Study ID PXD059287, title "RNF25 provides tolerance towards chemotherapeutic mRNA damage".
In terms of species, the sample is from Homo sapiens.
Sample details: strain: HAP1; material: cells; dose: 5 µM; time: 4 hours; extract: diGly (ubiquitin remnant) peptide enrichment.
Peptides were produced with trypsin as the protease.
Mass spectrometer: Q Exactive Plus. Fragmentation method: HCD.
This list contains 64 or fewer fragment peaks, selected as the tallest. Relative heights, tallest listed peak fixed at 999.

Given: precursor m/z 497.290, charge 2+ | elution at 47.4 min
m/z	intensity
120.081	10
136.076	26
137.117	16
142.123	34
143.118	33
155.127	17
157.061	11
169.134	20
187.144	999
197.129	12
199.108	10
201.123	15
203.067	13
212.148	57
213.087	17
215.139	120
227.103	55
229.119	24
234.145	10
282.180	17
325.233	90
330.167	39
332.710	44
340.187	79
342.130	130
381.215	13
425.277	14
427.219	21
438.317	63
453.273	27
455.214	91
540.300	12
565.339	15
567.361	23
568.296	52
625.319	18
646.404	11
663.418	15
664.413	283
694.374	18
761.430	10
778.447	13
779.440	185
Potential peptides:
1. TIDPELLGK[Label:13C(6)15N(2)] 99%
Formula: C38[13C]6H76N8[15N]2O15
Bond coverage: 7 of 8
Protein: N-acetylglucosamine-6-sulfatase (GNS, P15586)
Residues: 494-502
Organism: Homo sapiens
Precursor neutral mass: 992.565 Da
Annotation: y(1) at 155.13, y(2) at 212.15, y(3) at 325.23, y(4) at 438.32, y(5) at 567.36, y(6) at 664.41, y(6)++ at 332.71, y(7) at 779.44, b(2) at 215.14, b(3) at 330.17, b(4) at 427.22, y(1)-H2O at 137.12, y(6)-H2O at 646.40, y(7)-H2O at 761.43, y(7)-H2O++ at 381.22, b(2)-H2O at 197.13, a(2) at 187.14, int PE-CO at 199.11, int ID-CO at 201.12, int DP at 213.09, int PE at 227.10, int ID at 229.12, int PEL at 340.19, int DPE at 342.13, int PELL at 453.27, int IDPE at 455.21